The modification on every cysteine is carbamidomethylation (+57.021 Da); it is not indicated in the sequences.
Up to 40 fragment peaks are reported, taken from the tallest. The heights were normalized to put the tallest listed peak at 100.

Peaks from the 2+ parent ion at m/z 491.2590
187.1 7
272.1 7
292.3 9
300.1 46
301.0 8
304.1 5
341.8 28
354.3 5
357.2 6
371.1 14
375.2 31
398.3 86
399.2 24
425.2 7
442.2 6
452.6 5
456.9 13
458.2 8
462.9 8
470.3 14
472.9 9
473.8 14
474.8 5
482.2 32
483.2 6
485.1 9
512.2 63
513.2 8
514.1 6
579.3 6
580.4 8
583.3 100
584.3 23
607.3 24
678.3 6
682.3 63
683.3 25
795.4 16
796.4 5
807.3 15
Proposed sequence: GEIVAHAER
Certainty: very strong
Modified residues: none
Molecular formula: C41H68N14O14
Intensity explained: 87%
Bond coverage: 8 of 8
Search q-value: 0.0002
Neutral mass: 980.503 Da
Fragment ions:
187.1 7 b2
272.1 7 a3
292.3 9 y5++
300.1 46 b3
301.0 8 ?
304.1 5 y2
341.8 28 y6++
354.3 5 ?
357.2 6 y3-H2O
371.1 14 a4
375.2 31 y3
398.3 86 y7++
399.2 24 b4
425.2 7 ?
442.2 6 a5
452.6 5 ?
456.9 13 ?
458.2 8 ?
462.9 8 y8++
470.3 14 b5
472.9 9 ?
473.8 14 ?
474.8 5 ?
482.2 32 precursor-H2O++
483.2 6 ?
485.1 9 ?
512.2 63 y4
513.2 8 y4 M+1
514.1 6 ?
579.3 6 a6
580.4 8 ?
583.3 100 y5
584.3 23 y5 M+1
607.3 24 b6
678.3 6 b7
682.3 63 y6
683.3 25 y6 M+1
795.4 16 y7
796.4 5 y7 M+1
807.3 15 b8

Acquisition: The sample material stems from Ceratopteris richardii. Sample conditions: run type: fraction series; material: frond extract; extract: native extract, size exclusion chromatography. Protease: trypsin. Mass spectrometer used: Orbitrap Fusion. Low-resolution MS/MS; allow 0.5 m/z on fragment masses.